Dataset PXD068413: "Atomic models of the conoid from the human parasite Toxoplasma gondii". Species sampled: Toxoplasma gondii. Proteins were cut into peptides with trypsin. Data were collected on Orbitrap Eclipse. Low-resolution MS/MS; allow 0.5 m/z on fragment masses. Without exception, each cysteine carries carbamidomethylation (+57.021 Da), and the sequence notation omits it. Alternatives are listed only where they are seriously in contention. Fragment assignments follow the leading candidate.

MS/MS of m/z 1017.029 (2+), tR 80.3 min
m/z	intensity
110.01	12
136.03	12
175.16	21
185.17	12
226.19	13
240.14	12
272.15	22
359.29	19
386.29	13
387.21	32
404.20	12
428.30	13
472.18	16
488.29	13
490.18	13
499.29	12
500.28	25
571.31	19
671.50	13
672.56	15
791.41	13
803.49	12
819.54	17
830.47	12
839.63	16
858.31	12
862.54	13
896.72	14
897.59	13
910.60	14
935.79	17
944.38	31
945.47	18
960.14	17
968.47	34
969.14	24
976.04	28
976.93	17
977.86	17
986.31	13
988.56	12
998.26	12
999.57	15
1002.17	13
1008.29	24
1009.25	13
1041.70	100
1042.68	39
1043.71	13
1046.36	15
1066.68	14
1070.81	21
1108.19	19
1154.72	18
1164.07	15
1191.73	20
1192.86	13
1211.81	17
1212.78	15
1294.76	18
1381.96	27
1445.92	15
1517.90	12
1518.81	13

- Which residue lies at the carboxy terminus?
  Residue: arginine (R).

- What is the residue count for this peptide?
  The peptide has 19 residues.

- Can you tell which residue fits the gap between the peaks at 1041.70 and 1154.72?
  The residue mass of leucine or isoleucine (L/I) is 113.08, which matches the gap of 113.02.

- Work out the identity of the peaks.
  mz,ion
175.16,y1+
240.14,b2-NH3+
359.29,y3+
387.21,b3-NH3+
404.20,b3+
499.29,b4-H2O+
500.28,b4-NH3+
571.31,b5-NH3+
671.50,y6+
839.63,y8-H2O+
944.38,y9+ or y18-H2O++
1008.29,precursor-H2O++
1041.70,y10+
1042.68,y10+ M+1
1154.72,y11+
1211.81,y12+
1212.78,y12+ M+1
1445.92,y14+

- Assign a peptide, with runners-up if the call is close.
  QQM[+15.9949]LASM[+15.9949]GLPSSVQALIAR
How sure: confident
Close rivals: none close

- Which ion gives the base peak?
  The identity of the m/z 1041.70 peak is y10+: the last 10 residues (PSSVQALIAR), charge 1+.

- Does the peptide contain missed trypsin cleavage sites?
  None present.